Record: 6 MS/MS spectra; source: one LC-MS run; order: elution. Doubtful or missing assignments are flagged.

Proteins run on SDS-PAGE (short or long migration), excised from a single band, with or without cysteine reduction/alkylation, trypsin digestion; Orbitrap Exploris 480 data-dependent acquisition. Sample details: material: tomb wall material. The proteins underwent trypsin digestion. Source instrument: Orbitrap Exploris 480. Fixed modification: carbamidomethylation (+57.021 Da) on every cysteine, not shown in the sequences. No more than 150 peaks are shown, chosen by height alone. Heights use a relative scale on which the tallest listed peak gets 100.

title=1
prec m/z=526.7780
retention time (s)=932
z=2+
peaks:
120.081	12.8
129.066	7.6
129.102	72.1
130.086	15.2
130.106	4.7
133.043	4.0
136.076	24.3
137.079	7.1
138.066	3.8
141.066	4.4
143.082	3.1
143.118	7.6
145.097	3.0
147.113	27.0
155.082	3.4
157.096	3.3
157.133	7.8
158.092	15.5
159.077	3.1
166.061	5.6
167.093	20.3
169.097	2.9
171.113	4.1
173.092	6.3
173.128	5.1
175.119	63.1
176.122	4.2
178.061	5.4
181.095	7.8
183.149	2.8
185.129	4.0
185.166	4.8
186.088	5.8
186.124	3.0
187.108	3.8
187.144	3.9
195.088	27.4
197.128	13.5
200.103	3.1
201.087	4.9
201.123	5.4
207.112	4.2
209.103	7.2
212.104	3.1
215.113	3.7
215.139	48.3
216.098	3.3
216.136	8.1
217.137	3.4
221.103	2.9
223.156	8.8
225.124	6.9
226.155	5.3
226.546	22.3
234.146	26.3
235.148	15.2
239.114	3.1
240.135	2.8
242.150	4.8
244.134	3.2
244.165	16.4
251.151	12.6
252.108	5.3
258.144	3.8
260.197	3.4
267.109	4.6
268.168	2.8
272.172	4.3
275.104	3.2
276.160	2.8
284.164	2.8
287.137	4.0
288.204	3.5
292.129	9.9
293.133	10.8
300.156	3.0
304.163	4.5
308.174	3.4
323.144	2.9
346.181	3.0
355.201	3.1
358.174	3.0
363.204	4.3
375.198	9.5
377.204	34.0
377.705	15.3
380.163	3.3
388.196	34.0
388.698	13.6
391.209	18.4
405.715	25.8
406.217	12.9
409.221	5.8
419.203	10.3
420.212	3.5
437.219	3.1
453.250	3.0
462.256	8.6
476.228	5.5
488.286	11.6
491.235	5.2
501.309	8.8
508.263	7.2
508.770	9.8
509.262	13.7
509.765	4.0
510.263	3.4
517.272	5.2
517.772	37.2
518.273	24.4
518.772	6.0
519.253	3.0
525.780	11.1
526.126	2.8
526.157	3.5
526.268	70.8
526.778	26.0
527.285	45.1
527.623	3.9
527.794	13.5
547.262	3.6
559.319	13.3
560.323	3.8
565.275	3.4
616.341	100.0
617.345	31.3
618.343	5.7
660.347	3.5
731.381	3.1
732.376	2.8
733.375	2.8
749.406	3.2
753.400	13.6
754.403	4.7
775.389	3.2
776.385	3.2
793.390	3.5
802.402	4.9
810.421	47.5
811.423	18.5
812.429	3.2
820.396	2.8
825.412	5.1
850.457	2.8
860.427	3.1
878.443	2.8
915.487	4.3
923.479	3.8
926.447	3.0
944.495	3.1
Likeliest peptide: EIGHGALAER (probable)
Precursor error: +0.4 ppm; Bonds covered: 9 of 9; Observed mass: 1051.541 Da; Residues the ladder does not order: none
Labelled peaks:
mz,ion
129.066,GA internal
143.118,IG-CO internal
157.133,AL-CO internal
158.092,y1-NH3
167.093,GH-CO internal
171.113,IG internal
173.092,AE-CO internal
175.119,y1
176.122,y1 isotope
185.129,AL internal
195.088,GH internal
201.087,AE internal
215.139,a2
225.124,b2-H2O
242.150,GAL internal
252.108,GHG internal
287.137,y2-NH3
300.156,b3
304.163,y2
308.174,IGH internal
323.144,GHGA internal
358.174,y3-NH3
375.198,y3
377.204,y7 2+
377.705,y7 2+ isotope
405.715,y8 2+
406.217,y8 2+ isotope
409.221,a4
419.203,b4-H2O
437.219,b4
453.250,y9-H2O 2+
462.256,y9 2+
476.228,b5-H2O
488.286,y4
517.772,prec-H2O 2+
518.273,prec-H2O 2+ isotope
518.772,prec-H2O 2+ 2nd isotope
526.778,prec 2+
547.262,b6-H2O
559.319,y5
560.323,y5 isotope
565.275,b6
616.341,y6
617.345,y6 isotope
618.343,y6 2nd isotope
660.347,b7-H2O
731.381,b8-H2O
749.406,b8
753.400,y7
754.403,y7 isotope
793.390,y8-NH3
810.421,y8
811.423,y8 isotope
812.429,y8 2nd isotope
860.427,b9-H2O
878.443,b9

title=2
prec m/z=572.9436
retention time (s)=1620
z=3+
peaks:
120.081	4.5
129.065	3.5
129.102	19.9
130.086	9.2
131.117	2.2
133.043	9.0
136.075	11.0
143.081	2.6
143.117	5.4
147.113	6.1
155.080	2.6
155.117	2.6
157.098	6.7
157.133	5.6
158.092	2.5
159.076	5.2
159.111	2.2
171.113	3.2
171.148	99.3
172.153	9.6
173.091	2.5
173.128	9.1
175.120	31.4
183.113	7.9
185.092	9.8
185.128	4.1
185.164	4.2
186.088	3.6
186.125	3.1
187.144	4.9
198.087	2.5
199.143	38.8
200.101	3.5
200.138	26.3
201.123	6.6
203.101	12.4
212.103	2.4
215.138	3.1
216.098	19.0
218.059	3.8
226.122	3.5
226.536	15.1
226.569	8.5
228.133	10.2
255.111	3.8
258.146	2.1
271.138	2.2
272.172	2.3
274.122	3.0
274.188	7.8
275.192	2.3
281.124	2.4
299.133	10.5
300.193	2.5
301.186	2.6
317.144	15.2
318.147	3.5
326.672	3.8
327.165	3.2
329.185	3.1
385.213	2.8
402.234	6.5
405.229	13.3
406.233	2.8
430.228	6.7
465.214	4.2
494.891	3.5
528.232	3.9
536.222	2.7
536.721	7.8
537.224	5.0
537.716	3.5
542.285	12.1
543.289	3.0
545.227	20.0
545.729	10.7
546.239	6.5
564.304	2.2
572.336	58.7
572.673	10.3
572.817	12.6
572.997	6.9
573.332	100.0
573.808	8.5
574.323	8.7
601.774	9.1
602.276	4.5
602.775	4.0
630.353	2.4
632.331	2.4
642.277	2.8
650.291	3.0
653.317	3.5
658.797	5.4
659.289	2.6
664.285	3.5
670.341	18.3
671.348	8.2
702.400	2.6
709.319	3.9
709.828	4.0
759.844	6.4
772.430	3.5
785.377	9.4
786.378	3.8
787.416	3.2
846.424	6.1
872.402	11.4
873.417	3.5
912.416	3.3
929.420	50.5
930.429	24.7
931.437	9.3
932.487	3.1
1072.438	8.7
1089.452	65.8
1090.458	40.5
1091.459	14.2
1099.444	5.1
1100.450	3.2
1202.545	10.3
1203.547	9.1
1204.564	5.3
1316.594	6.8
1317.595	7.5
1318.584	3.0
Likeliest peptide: VVTTNICGSDQHMVR (confident)
Precursor error: +0.4 ppm; Bonds covered: 13 of 14; Observed mass: 1715.809 Da; Residues the ladder does not order: none
Labelled peaks:
mz,ion
133.043,immonium C(cam)
158.092,y1-NH3
171.148,a2
172.153,a2 isotope
173.128,VT-CO internal
175.120,y1
183.113,VT-H2O internal
185.092,TT-H2O internal
198.087,TN-H2O internal
199.143,b2
200.138,NI-CO internal
201.123,VT internal
203.101,TT internal
216.098,TN internal
218.059,CG internal
228.133,NI internal
274.122,IC internal
274.188,y2
275.192,y2 isotope
299.133,TTN-H2O internal
300.193,b3
317.144,TTN internal
318.147,TTN internal isotope
327.165,y5-NH3 2+
329.185,TNI internal
405.229,y3
406.233,y3 isotope
430.228,TTNI internal
465.214,y8 2+
536.222,y9-H2O 2+
536.721,y9-NH3 2+
537.224,y9-NH3 2+ isotope
542.285,y4
543.289,y4 isotope
545.227,y9 2+
545.729,y9 2+ isotope
601.774,y10 2+
602.276,y10 2+ isotope
602.775,y10 2+ 2nd isotope
650.291,y11-NH3 2+
653.317,y5-NH3
658.797,y11 2+
670.341,y5
671.348,y5 isotope
709.319,y12 2+
759.844,y13 2+
785.377,y6
786.378,y6 isotope
872.402,y7
912.416,y8-NH3
929.420,y8
930.429,y8 isotope
931.437,y8 2nd isotope
1072.438,y9-NH3
1089.452,y9
1090.458,y9 isotope
1091.459,y9 2nd isotope
1202.545,y10
1203.547,y10 isotope
1316.594,y11
1317.595,y11 isotope

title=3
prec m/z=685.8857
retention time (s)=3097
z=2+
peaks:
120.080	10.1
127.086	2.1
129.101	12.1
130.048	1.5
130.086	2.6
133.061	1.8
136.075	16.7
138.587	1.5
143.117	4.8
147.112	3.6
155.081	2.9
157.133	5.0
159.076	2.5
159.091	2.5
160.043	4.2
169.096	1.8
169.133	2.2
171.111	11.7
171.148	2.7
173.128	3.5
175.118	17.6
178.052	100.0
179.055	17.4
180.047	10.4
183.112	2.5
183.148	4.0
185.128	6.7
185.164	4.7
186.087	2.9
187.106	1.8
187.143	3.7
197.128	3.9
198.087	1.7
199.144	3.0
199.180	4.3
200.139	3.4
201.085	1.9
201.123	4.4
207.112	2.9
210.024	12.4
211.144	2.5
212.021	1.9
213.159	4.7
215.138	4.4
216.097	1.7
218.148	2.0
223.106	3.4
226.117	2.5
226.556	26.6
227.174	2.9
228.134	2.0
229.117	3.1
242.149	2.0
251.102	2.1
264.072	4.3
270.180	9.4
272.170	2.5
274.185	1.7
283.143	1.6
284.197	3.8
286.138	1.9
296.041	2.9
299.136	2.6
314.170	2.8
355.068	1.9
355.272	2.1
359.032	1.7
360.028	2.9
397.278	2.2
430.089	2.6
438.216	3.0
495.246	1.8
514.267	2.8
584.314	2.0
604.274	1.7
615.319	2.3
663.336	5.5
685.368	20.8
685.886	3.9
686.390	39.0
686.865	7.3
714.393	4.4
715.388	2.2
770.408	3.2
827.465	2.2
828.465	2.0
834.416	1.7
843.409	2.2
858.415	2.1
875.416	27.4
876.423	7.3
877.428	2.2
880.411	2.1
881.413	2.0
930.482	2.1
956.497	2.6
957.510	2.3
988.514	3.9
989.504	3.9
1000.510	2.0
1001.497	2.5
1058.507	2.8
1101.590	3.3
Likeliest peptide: LAEVELVTPQGGR at M+2 (possible)
Observed mass: 1369.757 Da (M+2 peak)
Labelled peaks:
mz,ion
157.133,a2
175.118,y1
185.128,b2
314.170,b3
514.267,y5
615.319,y6
714.393,y7
827.465,y8
828.465,y8 isotope
956.497,y9

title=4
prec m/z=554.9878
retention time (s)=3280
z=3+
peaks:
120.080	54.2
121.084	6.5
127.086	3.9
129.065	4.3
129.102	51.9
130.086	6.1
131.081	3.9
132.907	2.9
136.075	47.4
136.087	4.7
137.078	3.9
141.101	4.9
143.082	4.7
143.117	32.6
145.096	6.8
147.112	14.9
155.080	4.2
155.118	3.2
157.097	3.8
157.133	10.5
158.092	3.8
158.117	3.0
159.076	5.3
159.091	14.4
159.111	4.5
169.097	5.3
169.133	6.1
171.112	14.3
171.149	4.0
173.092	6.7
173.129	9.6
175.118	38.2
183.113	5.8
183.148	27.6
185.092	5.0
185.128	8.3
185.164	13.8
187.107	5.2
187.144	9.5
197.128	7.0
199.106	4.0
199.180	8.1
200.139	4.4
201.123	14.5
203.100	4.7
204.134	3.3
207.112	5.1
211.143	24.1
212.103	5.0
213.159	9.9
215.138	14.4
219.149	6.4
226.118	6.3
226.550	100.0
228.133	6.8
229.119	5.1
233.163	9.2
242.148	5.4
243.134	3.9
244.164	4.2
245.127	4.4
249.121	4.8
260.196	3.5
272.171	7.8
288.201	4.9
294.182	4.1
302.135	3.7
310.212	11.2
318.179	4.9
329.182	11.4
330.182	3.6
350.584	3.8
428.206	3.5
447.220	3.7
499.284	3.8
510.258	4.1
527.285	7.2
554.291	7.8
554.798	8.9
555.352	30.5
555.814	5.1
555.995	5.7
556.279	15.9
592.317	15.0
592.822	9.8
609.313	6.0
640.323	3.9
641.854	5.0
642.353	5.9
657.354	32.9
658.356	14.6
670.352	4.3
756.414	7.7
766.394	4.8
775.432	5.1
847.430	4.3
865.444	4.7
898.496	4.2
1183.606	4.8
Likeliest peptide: GLPIVPSN(deam)KVPLENGK (likely)
Observed mass: 1661.942 Da
Labelled peaks:
mz,ion
129.102,y1-H2O
130.086,y1-NH3
143.117,a2
147.112,y1
171.112,b2
187.107,y2-NH3
204.134,y2
318.179,y3
329.182,y6 2+
447.220,y4
592.317,y11 2+
592.822,y11 2+ isotope
640.323,y6-NH3
641.854,y12 2+
642.353,y12 2+ isotope
657.354,y6
658.356,y6 isotope
756.414,y7

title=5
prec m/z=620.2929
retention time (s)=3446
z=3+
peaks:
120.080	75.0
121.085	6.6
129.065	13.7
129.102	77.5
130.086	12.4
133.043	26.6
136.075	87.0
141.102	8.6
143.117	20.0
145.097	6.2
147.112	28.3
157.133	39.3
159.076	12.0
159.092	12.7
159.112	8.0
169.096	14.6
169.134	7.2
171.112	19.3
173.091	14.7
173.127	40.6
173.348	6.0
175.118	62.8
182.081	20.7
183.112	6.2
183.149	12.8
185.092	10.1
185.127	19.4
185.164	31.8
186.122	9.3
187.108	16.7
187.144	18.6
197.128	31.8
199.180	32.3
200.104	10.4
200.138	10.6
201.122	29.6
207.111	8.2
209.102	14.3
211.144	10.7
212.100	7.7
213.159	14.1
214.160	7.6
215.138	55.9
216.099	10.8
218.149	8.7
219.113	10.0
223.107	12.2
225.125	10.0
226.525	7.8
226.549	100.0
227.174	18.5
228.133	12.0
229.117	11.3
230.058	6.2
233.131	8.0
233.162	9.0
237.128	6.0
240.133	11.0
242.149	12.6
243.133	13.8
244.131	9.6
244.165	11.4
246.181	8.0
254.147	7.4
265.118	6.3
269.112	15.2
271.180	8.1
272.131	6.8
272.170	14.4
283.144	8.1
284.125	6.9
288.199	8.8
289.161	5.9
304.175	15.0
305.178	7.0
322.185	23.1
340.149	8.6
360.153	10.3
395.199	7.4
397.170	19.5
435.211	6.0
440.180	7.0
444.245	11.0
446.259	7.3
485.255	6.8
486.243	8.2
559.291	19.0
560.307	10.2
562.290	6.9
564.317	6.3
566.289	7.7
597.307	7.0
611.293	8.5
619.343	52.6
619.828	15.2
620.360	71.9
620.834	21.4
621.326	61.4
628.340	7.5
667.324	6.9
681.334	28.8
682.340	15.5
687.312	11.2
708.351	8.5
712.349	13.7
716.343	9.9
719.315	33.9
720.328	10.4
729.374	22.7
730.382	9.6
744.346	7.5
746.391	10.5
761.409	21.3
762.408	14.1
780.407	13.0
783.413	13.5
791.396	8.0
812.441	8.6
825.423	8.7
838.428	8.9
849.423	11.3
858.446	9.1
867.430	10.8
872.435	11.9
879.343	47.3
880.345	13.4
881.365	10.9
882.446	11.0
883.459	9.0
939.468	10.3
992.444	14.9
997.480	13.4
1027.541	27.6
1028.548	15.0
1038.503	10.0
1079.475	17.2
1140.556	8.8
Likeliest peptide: no reliable match
Observed mass: 1857.857 Da

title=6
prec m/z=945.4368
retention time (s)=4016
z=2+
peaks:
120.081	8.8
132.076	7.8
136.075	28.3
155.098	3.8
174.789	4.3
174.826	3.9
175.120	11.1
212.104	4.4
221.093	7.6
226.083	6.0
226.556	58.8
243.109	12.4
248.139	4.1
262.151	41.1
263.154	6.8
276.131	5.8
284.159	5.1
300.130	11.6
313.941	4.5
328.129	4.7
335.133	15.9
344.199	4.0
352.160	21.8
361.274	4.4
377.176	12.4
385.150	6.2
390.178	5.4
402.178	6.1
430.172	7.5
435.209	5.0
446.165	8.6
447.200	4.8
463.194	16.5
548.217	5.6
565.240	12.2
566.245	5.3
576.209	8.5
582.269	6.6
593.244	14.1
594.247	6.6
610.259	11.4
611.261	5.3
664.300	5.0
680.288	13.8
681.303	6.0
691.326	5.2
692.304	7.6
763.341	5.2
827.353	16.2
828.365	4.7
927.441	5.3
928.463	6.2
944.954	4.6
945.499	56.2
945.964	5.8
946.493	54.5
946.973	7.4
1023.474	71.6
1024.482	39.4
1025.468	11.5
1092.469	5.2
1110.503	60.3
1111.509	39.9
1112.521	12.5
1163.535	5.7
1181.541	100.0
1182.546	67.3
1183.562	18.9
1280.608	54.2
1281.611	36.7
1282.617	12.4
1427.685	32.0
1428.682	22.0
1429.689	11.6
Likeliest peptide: none found
Observed mass: 1888.859 Da